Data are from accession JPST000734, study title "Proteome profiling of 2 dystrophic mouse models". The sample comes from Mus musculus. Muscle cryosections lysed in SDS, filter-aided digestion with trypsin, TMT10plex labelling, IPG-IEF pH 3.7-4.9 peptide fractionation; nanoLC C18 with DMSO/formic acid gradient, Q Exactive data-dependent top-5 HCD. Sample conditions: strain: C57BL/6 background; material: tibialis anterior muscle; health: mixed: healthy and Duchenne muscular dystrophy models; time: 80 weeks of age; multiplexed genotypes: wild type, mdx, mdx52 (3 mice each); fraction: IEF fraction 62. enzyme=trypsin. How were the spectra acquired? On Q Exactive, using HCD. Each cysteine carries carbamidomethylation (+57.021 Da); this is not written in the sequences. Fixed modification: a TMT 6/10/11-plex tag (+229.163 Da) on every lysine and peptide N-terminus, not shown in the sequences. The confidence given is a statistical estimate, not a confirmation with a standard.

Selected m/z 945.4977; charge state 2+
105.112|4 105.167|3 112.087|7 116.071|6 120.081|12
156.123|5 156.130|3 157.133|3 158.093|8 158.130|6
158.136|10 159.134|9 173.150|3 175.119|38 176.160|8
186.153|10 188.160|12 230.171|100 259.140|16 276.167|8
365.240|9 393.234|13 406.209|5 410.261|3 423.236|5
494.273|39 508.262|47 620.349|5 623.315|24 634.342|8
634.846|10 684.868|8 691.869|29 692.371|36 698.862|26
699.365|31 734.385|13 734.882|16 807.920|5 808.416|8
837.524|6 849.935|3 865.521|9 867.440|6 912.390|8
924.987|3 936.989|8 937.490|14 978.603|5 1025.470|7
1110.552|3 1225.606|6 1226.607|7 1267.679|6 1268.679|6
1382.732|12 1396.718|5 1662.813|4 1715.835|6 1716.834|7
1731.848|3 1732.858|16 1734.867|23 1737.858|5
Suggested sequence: YDKICEEAFTR
Match confidence: almost certain, 99%
Chemical formula: C78[13C]8H134N18[15N]2O25S
Calculated monoisotopic mass: 1888.9759 Da
Mass error: +2.6 ppm
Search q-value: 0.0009
Protein match: 2-oxoglutarate dehydrogenase complex component E1 (Ogdh, Q60597)
Position in protein: 562-572
Precursor neutral mass: 1888.981 Da
Annotated peaks: 175.119 (y1) | 276.167 (y2) | 423.236 (y3) | 494.273 (y4) | 623.315 (y5) | 912.390 (y7) | 1025.470 (y8) | 1382.732 (y9) | 691.869 (y9²⁺) | 393.234 (b1) | 508.262 (b2) | 865.521 (b3) | 978.603 (b4) | 1267.679 (b6) | 634.342 (b6²⁺) | 1396.718 (b7) | 698.862 (b7²⁺) | 734.385 (b8²⁺) | 807.920 (b9²⁺) | 158.093 (y1-NH3) | 259.140 (y2-NH3) | 406.209 (y3-NH3) | 849.935 (b10-NH3²⁺) | 365.240 (a1) | 837.524 (a3) | 936.989 (precursor-NH3²⁺) | 112.087 (immonium R-NH3) | 120.081 (immonium F) | 230.171 (cleaved tag) | 634.846 (b6²⁺ M+1) | 692.371 (y9²⁺ M+1) | 699.365 (b7²⁺ M+1) | 734.882 (b8²⁺ M+1) | 808.416 (b9²⁺ M+1) | 937.490 (precursor-NH3²⁺ M+1) | 1268.679 (b6 M+1)